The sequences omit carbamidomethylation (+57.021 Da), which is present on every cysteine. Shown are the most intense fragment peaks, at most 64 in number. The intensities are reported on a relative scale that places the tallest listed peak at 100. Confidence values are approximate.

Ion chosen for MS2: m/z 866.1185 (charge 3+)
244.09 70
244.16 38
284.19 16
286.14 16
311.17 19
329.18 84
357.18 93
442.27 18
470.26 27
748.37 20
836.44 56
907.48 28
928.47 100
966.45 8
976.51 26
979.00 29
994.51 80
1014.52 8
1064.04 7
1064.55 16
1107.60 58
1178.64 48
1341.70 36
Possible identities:
- ADGLIVATPTGSTAYALSAGGPIMHPK [99%]
Modifications: none | Chemical formula: C115H186N30O36S | Calculated mass: 2595.3367 Da | Intensity explained: 95% | Cleavages seen: 13 of 26 | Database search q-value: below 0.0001 | Protein's organism: Pseudomonas putida | Residues the ladder does not order: A1-G3, P9-A14, G20-H25, P26-K27
Assignments:
244.09 70 b3
244.16 38 y2
284.19 16 internal GLI
286.14 16 internal DGL
311.17 19 unknown
329.18 84 a4
357.18 93 b4
442.27 18 a5
470.26 27 b5
748.37 20 unknown
836.44 56 y8
907.48 28 y9
928.47 100 y19²⁺
966.45 8 unknown
976.51 26 y10-H2O
979.00 29 y20²⁺
994.51 80 y10
1014.52 8 y21²⁺
1064.04 7 y22²⁺
1064.55 16 y22²⁺ iso1
1107.60 58 y11
1178.64 48 y12
1341.70 36 y13

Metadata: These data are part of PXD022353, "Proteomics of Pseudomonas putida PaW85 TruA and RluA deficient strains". Taxonomy: Pseudomonas putida KT2440. Conditions of this sample: strain: PaW85 (KT2440 isogenic); material: whole cells; genotype: wild type; medium: M9 glucose + casamino acids; time: mid-log phase. Protein digestion was performed with trypsin. Measurements were performed with LTQ Orbitrap XL as the instrument.